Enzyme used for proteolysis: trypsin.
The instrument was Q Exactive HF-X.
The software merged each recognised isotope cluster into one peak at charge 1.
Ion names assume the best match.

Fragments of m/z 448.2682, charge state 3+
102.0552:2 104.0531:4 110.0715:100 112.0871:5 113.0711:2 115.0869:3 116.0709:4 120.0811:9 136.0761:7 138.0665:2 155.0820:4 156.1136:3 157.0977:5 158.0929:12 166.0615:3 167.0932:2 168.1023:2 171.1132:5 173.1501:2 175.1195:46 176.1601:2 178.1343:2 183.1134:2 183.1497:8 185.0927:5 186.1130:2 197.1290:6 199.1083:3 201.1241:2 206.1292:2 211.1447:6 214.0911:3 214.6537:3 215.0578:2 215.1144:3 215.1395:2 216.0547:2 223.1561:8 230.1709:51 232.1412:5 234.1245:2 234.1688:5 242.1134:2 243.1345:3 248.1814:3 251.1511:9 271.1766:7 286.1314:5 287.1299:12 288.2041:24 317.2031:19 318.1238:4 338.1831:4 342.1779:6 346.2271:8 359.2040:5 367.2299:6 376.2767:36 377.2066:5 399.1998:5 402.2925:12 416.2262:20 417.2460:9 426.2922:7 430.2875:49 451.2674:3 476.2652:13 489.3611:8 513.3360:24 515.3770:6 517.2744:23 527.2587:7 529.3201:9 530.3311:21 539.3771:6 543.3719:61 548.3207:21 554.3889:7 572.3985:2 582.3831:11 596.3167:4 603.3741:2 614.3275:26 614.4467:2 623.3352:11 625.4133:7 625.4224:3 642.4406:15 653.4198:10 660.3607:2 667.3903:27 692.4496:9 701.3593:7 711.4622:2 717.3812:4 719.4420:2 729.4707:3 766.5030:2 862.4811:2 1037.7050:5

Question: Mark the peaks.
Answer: 175.1195 (y1); 359.2040 (y3); 416.2262 (y4); 517.2744 (y5); 614.3275 (y6); 701.3593 (y7); 317.2031 (b1); 430.2875 (b2); 543.3719 (b3); 642.4406 (b4); 729.4707 (b5); 158.0929 (y1-NH3); 342.1779 (y3-NH3); 399.1998 (y4-NH3); 596.3167 (y6-H2O); 711.4622 (b5-H2O); 402.2925 (a2); 515.3770 (a3); 614.4467 (a4); 242.1134 (internal GPS); 112.0871 (immonium R-NH3); 230.1709 (intact tag)

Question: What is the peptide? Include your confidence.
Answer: [+229.1629]-SILVSPTGPSR
P(correct): 0.99

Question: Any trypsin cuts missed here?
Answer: There are none.

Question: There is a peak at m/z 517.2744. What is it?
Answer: The ion at m/z 517.2744 is y5, corresponding to the last 5 residues (TGPSR), charge 1+.